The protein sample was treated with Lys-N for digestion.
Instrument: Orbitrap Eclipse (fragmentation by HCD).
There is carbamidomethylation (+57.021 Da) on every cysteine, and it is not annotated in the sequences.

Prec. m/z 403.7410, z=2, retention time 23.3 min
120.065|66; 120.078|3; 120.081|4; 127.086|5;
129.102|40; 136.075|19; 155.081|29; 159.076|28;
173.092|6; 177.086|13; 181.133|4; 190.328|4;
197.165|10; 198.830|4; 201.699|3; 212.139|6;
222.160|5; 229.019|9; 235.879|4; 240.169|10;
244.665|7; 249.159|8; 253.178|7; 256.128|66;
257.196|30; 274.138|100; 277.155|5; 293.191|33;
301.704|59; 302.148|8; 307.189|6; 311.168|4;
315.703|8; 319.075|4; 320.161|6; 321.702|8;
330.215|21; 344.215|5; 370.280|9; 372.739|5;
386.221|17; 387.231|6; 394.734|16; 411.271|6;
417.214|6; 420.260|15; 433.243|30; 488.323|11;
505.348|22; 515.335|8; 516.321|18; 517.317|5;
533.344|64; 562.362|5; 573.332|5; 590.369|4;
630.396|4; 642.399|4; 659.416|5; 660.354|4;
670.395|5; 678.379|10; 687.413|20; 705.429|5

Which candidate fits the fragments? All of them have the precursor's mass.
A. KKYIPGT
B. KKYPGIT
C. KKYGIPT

A
Matched b and y ions stand at 11 for A, 8 for B and 8 for C.

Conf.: 99%
Labelled peaks:
- 120.065: y1
- 127.086: int(PG-CO)
- 136.075: imm. Y
- 155.081: int(PG)
- 159.076: y2-H2O
- 177.086: y2
- 240.169: b2-NH3
- 249.159: int(YI-CO)
- 256.128: y3-H2O
- 257.196: b2
- 274.138: y3
- 277.155: int(YI)
- 307.189: b5-NH3^2+
- 315.703: b5^2+
- 344.215: b6^2+
- 394.734: precursor-H2O^2+
- 420.260: b3
- 505.348: a4
- 515.335: b4-H2O
- 516.321: b4-NH3
- 533.344: b4
- 630.396: b5
- 670.395: b6-NH3
- 678.379: y6
- 687.413: b6